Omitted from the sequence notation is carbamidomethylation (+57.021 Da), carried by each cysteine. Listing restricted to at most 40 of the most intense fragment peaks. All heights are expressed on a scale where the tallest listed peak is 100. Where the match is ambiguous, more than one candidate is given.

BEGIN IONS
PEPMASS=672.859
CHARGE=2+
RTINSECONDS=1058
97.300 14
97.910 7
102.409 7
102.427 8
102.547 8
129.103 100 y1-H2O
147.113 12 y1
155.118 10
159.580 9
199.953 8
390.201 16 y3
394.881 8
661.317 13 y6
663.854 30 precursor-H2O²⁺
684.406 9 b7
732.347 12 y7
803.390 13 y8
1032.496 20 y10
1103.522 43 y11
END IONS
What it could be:
1. KLATQAAGVDNEK (very high, 99%)
Modified residues: none
Theoretical neutral mass: 1343.7045 Da
Bond coverage: 7 of 12
Measured neutral mass: 1343.703 Da

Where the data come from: Species of origin: Toxoplasma gondii GT1. Toxoplasma gondii tachyzoites with the rhoptry kinase RON13 knocked down were compared with parental parasites. RON4 was immunoprecipitated and analysed by mass spectrometry to study the RON complex. The study aims to show how RON13 affects phosphorylation and invasion. For digestion, trypsin was used. These spectra were measured on Q Exactive Plus.